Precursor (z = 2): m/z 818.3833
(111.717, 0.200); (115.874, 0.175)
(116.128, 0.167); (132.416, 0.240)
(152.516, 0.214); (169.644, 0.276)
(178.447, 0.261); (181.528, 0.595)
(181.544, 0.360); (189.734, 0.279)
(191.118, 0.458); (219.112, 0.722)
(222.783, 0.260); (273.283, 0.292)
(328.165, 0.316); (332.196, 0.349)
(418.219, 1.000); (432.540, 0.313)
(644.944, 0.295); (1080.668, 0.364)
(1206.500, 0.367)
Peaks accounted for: none
Candidate: not identified

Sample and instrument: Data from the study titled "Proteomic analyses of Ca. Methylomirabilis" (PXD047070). Sampled organism(s): Methylomirabilis (SeqCode). Biomass ground in liquid nitrogen, lysed with protease inhibitors, sonicated; proteins reduced, alkylated, trypsin digested, C18 desalted; nanoLC C18 80 min gradient, Orbitrap data-dependent acquisition, m/z 350-1200. The sample was digested using trypsin. For these spectra the fragmentation method was HCD.